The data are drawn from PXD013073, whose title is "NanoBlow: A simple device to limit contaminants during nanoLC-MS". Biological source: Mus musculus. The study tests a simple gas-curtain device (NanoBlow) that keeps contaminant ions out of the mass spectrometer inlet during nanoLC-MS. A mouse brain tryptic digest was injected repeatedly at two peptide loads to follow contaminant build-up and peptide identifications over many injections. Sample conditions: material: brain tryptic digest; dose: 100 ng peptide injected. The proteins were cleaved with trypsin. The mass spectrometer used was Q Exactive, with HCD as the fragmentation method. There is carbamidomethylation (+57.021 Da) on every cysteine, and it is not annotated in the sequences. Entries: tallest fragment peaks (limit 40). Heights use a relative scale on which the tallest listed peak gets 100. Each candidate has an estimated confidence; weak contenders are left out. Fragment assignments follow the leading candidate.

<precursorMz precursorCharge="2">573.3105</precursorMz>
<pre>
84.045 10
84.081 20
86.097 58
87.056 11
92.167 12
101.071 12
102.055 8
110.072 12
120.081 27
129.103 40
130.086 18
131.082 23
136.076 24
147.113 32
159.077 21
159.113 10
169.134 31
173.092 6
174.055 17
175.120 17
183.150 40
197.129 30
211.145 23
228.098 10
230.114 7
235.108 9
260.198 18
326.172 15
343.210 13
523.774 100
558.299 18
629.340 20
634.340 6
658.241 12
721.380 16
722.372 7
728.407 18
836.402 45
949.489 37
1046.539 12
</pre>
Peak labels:
147.113 → y1 +K
260.198 → y2 +L
634.340 → y6
721.380 → y7 +S
836.402 → y8 +D
949.489 → y9 +L
1046.539 → y10 +P
523.774 → y10++
197.129 → b2 +VP
129.103 → y1-H2O
130.086 → y1-NH3
169.134 → a2
131.082 → int. TG-CO
159.077 → int. TG
183.150 → int. PL-CO
211.145 → int. PL
326.172 → int. PLD
84.045 → imm(E-H2O)
84.081 → imm(K-NH3)
86.097 → imm(L/I)
102.055 → imm(E)
Putative peptide: VPLDSTGSELK
Est. probability: 99%
PTMs: none; Chemical formula: C49H84N12O19; Intensity explained: 70%; Species: Mus musculus; Neutral mass: 1144.606 Da; Order taken from the database: T6-E9